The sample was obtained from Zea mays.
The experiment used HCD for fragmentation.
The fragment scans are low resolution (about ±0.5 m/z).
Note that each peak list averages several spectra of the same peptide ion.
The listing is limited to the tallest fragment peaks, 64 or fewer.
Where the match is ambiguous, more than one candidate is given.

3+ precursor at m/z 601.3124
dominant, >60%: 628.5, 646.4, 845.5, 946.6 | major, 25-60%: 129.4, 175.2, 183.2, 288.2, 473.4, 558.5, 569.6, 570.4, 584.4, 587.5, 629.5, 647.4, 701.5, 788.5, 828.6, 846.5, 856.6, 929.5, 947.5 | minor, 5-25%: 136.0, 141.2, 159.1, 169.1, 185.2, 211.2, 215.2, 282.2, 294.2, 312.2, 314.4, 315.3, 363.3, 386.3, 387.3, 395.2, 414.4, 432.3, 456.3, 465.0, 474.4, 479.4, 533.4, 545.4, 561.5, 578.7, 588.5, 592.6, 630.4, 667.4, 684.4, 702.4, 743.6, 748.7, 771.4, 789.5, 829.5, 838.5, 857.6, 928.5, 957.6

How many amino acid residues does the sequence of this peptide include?
Number of residues: 17.

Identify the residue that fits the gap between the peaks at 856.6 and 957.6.
It works out to 101.0, which fits threonine (T) (residue mass 101.0).

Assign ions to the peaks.
175.2 is y1 +R, 288.2 is y2 +I, 473.4 is y4 +GQ, 587.5 is y5 +N, 294.2 is y5++, 701.5 is y6 +N, 788.5 is y7 +S, 845.5 is y8 +G, 946.6 is y9 +T, 432.3 is b4, 545.4 is b5 +I, 646.4 is b6 +T, 856.6 is b8 +PL, 957.6 is b9 +T, 479.4 is b9++, 456.3 is y4-NH3, 684.4 is y6-NH3, 771.4 is y7-NH3, 743.6 is b7 or y14++, 474.4 is y4 13C, 588.5 is y5 13C, 647.4 is b6 13C, 702.4 is y6 13C, 789.5 is y7 13C, 846.5 is y8 13C, 857.6 is b8 13C, 947.5 is y9 13C

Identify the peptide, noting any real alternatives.
- KMGDITPLTGSNNGQIR (0.99)